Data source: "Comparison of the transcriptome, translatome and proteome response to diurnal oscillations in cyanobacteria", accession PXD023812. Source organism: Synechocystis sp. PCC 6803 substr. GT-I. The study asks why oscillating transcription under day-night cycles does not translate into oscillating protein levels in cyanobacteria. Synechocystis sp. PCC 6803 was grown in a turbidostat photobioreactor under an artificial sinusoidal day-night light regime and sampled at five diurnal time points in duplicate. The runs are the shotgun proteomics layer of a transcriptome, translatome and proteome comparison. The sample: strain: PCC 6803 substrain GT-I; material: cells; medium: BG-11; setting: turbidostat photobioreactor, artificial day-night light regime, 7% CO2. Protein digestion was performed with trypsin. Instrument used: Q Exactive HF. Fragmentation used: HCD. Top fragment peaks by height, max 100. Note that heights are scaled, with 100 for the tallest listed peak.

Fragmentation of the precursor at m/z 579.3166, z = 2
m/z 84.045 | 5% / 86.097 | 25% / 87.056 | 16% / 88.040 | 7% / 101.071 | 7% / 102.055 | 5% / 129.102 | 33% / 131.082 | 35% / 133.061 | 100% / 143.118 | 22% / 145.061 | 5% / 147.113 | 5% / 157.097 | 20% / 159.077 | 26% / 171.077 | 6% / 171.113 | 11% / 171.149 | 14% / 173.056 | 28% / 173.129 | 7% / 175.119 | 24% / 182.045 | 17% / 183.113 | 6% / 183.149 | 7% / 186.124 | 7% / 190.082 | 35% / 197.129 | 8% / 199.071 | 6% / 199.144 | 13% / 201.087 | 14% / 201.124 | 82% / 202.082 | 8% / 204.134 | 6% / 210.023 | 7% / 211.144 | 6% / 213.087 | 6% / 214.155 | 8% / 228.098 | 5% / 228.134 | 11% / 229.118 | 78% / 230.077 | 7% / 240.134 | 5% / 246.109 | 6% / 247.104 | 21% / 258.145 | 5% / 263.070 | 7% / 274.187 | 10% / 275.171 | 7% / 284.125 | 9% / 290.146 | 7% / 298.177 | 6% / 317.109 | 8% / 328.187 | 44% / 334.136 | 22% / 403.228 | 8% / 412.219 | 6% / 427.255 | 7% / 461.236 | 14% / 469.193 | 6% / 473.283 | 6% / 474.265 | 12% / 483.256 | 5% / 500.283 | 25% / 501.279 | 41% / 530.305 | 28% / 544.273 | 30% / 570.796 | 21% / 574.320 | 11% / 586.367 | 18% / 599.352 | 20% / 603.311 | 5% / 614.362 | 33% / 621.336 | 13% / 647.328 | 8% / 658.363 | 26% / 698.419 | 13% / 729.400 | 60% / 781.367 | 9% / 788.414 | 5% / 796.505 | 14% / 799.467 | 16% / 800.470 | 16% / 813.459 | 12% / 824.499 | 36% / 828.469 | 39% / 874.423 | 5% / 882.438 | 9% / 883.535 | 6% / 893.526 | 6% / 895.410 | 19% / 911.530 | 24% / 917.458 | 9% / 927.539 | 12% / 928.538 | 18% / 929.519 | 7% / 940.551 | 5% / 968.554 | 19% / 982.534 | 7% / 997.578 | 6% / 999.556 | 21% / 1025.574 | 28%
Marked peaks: 133.061 y1 +N | 190.082 y2 +G | 247.104 y3 +G | 334.136 y4 +S | 544.273 y6 +PL | 813.459 y8 +RI | 999.556 y10 +SV | 500.283 y10++ | 159.077 b2 +SA | 246.109 b3 +S | 501.279 b5 +VR | 614.362 b6 +I | 824.499 b8 +PL | 911.530 b9 +S | 968.554 b10 +G | 1025.574 b11 +G | 173.056 y2-NH3 | 230.077 y3-NH3 | 317.109 y4-NH3 | 982.534 y10-NH3 | 228.098 b3-H2O | 893.526 b9-H2O | 131.082 a2 | 473.283 a5 | 586.367 a6 | 796.505 a8 | 883.535 a9 | 940.551 a10 | 997.578 a11 | 202.082 SGG internal | 240.134 ASV-H2O internal | 258.145 ASV internal | 298.177 PLS internal | 412.219 PLSGG internal | 86.097 imm(L/I) | 87.056 imm(N)
Proposed peptides:
  SASVRIPLSGGN 99%
PTMs: none
Elemental formula: C48H84N16O17
Precursor error: -1.2 ppm
Explained intensity: 42%
Backbone bonds with an ion: 9 of 11
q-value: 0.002
Species: Synechocystis sp.
Termini: one end was not made by the enzyme
Stretches of unproven order: S1-A2, P7-L8